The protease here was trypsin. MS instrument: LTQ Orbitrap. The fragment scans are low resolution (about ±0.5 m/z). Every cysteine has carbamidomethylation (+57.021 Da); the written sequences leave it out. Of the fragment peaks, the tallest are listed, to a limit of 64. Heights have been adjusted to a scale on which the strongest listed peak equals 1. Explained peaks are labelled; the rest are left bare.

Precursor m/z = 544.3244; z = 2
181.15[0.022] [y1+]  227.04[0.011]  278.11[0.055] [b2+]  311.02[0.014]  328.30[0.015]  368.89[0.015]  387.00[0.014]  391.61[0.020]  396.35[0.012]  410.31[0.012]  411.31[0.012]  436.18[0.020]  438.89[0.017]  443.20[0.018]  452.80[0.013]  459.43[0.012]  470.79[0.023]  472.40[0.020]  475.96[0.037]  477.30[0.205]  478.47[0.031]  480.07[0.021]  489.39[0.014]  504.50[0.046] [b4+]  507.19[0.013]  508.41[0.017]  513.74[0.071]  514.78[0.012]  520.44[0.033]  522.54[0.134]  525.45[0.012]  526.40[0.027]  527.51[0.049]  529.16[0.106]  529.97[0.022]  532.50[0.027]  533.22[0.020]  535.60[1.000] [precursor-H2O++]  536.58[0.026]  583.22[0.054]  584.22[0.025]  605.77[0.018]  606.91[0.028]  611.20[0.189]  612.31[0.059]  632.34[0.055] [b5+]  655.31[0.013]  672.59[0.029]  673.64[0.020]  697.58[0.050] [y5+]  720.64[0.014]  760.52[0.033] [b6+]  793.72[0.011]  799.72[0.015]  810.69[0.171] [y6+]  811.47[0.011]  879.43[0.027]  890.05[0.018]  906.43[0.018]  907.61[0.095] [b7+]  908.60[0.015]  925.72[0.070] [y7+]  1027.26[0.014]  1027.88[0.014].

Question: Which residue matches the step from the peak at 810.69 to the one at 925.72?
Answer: Measured gap 115.03 versus residue mass 115.03: a match to aspartate (D).

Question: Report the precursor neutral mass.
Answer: Mass (neutral) 1086.634 Da, computed as (m/z − 1.00728) × 2.

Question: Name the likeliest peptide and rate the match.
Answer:
- R[Label:13C(6)]DLLQQFR[Label:13C(6)] | 0.99

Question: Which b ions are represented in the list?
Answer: b2, b4, b5, b6 and b7.

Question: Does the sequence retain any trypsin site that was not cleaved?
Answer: Zero missed sites.